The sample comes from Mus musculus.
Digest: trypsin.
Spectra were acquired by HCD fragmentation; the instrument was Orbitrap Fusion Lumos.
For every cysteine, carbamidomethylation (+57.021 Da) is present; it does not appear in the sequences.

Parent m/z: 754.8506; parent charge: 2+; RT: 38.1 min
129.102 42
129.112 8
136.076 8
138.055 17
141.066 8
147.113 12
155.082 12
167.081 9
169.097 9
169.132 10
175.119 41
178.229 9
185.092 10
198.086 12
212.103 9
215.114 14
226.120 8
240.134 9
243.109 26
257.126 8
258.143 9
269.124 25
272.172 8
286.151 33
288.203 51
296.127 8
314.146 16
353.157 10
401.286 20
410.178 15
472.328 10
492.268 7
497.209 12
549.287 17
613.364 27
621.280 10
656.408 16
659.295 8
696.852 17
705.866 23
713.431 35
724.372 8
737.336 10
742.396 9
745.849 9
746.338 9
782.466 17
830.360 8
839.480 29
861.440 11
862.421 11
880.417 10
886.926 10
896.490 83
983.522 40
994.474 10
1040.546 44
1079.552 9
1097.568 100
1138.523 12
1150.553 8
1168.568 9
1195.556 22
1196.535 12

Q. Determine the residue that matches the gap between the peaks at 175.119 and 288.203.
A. Gap: 113.084 | Match: leucine or isoleucine (L/I) | Residue mass: 113.084

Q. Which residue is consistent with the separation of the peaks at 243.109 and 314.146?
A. They sit 71.037 apart, and that matches alanine (A) (residue mass 71.037).

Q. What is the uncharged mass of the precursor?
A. With 1.00728 as the proton mass, (m/z − 1.00728) × 2 = 1507.687 Da.

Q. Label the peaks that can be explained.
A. 1097.568 y13-H3PO4+; 896.490 y10-H3PO4+; 288.203 y2+; 1040.546 y12-H3PO4+; 175.119 y1+; 983.522 y11-H3PO4+; 713.431 y7+; 286.151 a5+; 839.480 y9-H3PO4+; 243.109 b4+; 1195.556 y13+; 401.286 y3+; 549.287 y13-H3PO4++; 656.408 y6+; 314.146 b5+; 410.178 b7-H2O+; 215.114 a4+; 1138.523 y12+; 497.209 b8-H2O+; 155.082 internal GP; 862.421 y8-H2O+; 353.157 b6-H2O+; 994.474 y10+; 185.092 internal PS; 472.328 y4+; 746.338 p-NH3++; 167.081 internal PS-H2O; 129.112 R immonium; 492.268 y11-H3PO4++

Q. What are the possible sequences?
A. AGGGAGGSGGS[Phospho]GPSAILR 99%

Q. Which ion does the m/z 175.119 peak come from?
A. The peak at m/z 175.119 comes from y1+, that is, the last residue (R), charge 1+.

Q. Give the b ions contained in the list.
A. b4 and b5.